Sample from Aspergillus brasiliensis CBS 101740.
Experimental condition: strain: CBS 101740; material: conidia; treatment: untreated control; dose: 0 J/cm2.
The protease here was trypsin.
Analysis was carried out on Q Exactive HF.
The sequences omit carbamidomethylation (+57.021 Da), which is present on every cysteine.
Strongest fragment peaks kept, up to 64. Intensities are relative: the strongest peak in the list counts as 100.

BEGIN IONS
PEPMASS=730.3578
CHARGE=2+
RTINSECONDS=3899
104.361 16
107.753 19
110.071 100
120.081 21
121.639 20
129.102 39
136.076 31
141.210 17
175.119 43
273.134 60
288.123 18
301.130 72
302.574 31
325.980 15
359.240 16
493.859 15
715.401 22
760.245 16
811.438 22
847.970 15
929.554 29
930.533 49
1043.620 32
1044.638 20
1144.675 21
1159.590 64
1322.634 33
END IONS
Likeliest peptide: HYSNFLTFFQR, 0.90
Modified residues: none | Formula: C70H94N18O17 | Monoisotopic mass: 1458.7044 Da | Precursor error: -2.3 ppm | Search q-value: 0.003 | Measured neutral mass: 1458.701 Da
Annotated peaks:
175.119 y1
811.438 y6
1159.590 y9
1322.634 y10
301.130 b2
273.134 a2
110.071 Imm-H
120.081 Imm-F
136.076 Imm-Y